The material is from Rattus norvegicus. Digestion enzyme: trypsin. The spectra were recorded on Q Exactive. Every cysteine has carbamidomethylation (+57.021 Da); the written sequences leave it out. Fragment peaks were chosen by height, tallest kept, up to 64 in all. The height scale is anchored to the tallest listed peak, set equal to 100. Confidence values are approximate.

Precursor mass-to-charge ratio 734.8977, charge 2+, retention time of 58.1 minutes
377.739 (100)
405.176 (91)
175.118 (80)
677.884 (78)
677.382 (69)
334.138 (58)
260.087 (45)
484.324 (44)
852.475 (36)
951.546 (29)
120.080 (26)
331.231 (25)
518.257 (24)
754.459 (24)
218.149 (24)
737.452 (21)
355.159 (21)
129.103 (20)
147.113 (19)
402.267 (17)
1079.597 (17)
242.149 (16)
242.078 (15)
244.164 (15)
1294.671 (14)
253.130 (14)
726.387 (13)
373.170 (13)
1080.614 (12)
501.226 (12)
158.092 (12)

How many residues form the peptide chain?
14 residues.

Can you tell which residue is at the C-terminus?
That is arginine (R).

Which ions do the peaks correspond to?
y1-NH3+ at 158.092, y1+ at 175.118, b3-H2O+ at 242.078, int LQ at 242.149, b3+ at 260.087, b4-H2O+ at 355.159, b4+ at 373.170, y7++ at 377.739, y4+ at 484.324, b5+ at 501.226, y13++ at 677.382, y13++ isotope at 677.884, p-NH3++ at 726.387, y7+ at 754.459, y8-NH3+ at 852.475, y9-NH3+ at 951.546, y10-NH3+ at 1079.597, b13+ at 1294.671

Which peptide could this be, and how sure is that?
DGSLQVDGGRPVLR
Conf.: secure, 99%
Lower-ranked matches: nothing close